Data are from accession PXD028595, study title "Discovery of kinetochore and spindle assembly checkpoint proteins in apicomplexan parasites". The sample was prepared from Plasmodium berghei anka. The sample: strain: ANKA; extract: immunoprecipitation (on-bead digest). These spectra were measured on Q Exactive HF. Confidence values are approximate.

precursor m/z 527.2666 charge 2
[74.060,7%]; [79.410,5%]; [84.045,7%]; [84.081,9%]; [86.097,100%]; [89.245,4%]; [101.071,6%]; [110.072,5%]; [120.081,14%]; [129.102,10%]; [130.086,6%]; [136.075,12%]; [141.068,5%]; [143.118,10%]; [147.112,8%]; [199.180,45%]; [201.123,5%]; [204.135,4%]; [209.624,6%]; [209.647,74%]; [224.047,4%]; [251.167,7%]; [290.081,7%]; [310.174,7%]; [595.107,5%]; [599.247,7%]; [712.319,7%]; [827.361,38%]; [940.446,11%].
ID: IIDLC[Carbamidomethyl]EYK
Probability: 99%
Modified residues: carbamidomethylation on C5
Monoisotopic mass: 1052.5212 Da
Bond coverage: 6 of 7
Order taken from the database: C5-E6
Ion assignments:
84.045  immonium E-H2O
84.081  immonium K-NH3
86.097  immonium L/I
129.102  y1-H2O
130.086  y1-NH3
136.075  immonium Y
147.112  y1
199.180  a2
290.081  int C[Carbamidomethyl]E
310.174  y2
599.247  y4
712.319  y5
827.361  y6
940.446  y7